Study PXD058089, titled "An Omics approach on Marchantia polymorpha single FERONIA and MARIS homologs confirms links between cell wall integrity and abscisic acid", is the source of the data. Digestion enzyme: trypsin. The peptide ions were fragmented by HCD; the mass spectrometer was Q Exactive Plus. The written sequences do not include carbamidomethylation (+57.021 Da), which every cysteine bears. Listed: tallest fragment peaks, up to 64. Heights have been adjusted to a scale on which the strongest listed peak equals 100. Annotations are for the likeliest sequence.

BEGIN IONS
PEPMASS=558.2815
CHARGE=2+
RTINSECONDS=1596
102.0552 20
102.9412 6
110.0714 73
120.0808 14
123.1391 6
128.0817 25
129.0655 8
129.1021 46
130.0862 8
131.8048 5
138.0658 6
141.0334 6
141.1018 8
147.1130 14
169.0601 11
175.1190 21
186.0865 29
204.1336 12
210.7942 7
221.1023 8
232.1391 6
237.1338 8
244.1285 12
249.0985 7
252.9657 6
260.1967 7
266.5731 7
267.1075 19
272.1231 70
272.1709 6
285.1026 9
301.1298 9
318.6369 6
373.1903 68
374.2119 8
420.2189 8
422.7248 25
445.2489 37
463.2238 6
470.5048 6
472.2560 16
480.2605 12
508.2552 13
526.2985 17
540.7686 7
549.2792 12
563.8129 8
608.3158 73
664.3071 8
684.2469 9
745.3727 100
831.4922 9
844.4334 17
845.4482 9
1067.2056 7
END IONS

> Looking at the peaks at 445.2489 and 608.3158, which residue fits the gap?
The peaks are 163.0669 apart, matching tyrosine (Y) with residue mass 163.0633.

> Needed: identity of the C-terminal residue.
It is arginine (R).

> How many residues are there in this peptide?
It has 10 residues.

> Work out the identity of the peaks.
* 175.12 = y1 +R
* 374.21 = y3 +AQ
* 445.25 = y4 +A
* 608.32 = y5 +Y
* 745.37 = y6 +H
* 373.19 = y6²⁺
* 844.43 = y7 +V
* 422.72 = y7²⁺
* 472.26 = y8²⁺ +V
* 272.12 = b3 +GDV
* 508.26 = b5 +VH
* 244.13 = a3
* 549.28 = precursor-H2O²⁺
* 237.13 = int VH
* 301.13 = int HY
* 110.07 = imm H

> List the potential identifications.
GDVVHYAAQR
How sure: high
Could also be: n/a

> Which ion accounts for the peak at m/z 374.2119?
The identity of the m/z 374.2119 peak is y3: the last 3 residues (AQR), charge 1+.

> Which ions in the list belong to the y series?
y1, y3, y4, y5, y6, y7 and y8.

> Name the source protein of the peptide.
Peptidase M28 domain-containing protein (AXG93_1617s1330, A0A176W6Q3), residues 243 to 252.